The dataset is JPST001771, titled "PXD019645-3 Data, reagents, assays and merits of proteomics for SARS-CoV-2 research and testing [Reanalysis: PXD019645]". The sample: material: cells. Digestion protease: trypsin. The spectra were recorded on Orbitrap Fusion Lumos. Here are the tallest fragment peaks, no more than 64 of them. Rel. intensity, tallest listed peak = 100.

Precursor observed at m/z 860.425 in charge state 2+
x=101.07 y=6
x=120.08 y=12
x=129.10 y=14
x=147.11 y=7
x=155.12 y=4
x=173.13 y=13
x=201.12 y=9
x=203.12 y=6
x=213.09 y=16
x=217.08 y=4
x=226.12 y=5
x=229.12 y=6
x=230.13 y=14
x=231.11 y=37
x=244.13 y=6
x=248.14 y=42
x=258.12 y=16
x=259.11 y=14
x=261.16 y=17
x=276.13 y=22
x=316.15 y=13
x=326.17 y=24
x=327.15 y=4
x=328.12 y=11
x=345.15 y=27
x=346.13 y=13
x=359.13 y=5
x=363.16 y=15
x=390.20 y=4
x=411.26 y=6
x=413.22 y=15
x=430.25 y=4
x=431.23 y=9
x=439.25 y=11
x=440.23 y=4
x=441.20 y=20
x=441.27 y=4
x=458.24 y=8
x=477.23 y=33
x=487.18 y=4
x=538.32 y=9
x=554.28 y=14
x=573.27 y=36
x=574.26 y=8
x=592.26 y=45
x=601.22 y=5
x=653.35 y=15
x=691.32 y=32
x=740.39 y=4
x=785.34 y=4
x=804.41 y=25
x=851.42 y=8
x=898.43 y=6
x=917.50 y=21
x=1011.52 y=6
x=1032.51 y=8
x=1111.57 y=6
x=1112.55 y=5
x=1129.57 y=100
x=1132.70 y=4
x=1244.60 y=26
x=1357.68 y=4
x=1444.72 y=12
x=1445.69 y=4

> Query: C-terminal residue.
Lysine, K.

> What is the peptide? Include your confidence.
QFSIDPDLLVDSENK 99%

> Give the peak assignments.
101.07  a1
120.08  immonium F
129.10  y1-H2O
147.11  y1
173.13  internal SI-CO
201.12  internal SI
213.09  internal DP
217.08  internal SE
229.12  internal ID
244.13  y2-NH3
248.14  a2
258.12  b2-H2O
259.11  b2-NH3
261.16  y2
276.13  b2
316.15  internal SID
326.17  internal IDP
345.15  b3-H2O
363.16  b3
390.20  y3
439.25  internal PDLL
441.20  internal IDPD
441.27  internal DLLV
458.24  b4-H2O
477.23  y4
538.32  internal PDLLV
573.27  b5-H2O
592.26  y5
653.35  internal PDLLVD
691.32  y6
785.34  b7-H2O
804.41  y7
851.42  p-H2O(2+)
898.43  b8-H2O
917.50  y8
1011.52  b9-H2O
1032.51  y9
1111.57  b10-NH3
1112.55  y10-NH3
1129.57  y10
1244.60  y11
1357.68  y12
1444.72  y13

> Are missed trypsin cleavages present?
No missed sites.

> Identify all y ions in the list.
y1, y2, y3, y4, y5, y6, y7, y8, y9, y10, y11, y12 and y13.

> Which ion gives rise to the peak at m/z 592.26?
The peak at m/z 592.26 comes from y5, that is, the last 5 residues (DSENK), charge 1+.